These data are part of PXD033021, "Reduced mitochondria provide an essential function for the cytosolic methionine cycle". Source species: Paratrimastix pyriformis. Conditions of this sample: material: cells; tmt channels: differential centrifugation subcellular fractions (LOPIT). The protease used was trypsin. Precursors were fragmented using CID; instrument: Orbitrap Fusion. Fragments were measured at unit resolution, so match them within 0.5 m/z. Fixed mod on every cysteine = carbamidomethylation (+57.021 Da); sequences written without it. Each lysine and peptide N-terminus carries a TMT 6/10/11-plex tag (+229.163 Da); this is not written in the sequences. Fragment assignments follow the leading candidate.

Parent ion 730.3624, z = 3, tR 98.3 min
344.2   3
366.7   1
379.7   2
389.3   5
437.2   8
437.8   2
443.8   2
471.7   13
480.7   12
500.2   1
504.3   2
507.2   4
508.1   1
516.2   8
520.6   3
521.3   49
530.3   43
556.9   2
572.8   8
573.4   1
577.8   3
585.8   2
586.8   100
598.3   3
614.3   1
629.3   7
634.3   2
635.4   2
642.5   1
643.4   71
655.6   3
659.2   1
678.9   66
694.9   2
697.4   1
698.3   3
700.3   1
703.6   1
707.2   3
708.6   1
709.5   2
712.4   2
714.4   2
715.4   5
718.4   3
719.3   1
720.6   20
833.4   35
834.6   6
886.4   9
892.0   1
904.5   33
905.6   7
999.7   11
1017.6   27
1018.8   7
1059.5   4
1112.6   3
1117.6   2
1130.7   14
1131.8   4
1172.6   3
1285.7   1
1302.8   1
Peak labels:
mz,ion
389.3,y3+ +LTR
635.4,y5+ +MD
833.4,y7+ +TP
904.5,y8+ +A
1017.6,y9+ +I
1130.7,y10+ +I
598.3,b3+ +ACH
437.2,b5++ +CD
480.7,b6++ +S
1059.5,b7+ +V
530.3,b7++
1172.6,b8+ +I
586.8,b8++
643.4,b9++ +I
678.9,b10++ +A
714.4,y6-H2O+
715.4,y6-NH3+
886.4,y8-H2O+
1112.6,y10-H2O+
471.7,b6-H2O++
577.8,b8-H2O++
720.6,b11-H2O++
834.6,y7+ M+1
905.6,y8+ M+1
1018.8,y9+ M+1
1131.8,y10+ M+1
Best candidate: ACHCDSVIIATPMDLTR
Probability correct: 99%
Not ruled out: none found
PTMs: only the fixed ones
Elemental formula: C88[13C]4H154N25[15N]O29S3
Intensity explained: 78%
Source protein: Cobalamin synthesis protein P47K (PAPYR_6463, A0ABQ8UME8)
Protein's organism: Paratrimastix pyriformis
Precursor neutral mass: 2188.065 Da
Order taken from the database: A1-H3, C4-D5, T11-P12, M13-D14, L15-R17